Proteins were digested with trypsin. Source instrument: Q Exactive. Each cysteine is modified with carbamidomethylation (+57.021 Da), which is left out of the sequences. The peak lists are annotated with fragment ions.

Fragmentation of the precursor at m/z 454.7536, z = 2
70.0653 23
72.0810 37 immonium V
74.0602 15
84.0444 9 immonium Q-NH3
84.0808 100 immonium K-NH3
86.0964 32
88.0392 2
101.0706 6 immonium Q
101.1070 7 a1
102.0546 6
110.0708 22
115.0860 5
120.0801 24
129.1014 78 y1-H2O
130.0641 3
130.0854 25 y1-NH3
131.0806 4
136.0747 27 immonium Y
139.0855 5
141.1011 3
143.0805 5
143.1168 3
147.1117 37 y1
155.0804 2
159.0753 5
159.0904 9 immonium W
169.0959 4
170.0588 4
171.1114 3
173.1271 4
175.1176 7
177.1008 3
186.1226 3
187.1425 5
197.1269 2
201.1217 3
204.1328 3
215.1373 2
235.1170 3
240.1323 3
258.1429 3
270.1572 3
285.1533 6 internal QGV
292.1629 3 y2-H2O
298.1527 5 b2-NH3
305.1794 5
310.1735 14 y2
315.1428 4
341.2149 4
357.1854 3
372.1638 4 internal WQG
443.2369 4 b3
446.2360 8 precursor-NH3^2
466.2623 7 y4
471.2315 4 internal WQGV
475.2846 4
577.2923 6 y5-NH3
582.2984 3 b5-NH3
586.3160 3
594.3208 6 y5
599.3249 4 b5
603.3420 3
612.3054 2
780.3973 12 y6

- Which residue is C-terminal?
  Lysine (K)

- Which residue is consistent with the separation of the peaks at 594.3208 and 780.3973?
  The gap is 186.0765, which matches tryptophan (W), residue mass 186.0793.

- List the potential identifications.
  KWQGVYK, 0.99

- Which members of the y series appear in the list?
  y1, y2, y4, y5 and y6.

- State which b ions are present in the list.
  b3 and b5.

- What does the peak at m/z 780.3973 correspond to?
  The signal at m/z 780.3973 is annotated y6: the last 6 residues (WQGVYK), charge 1+.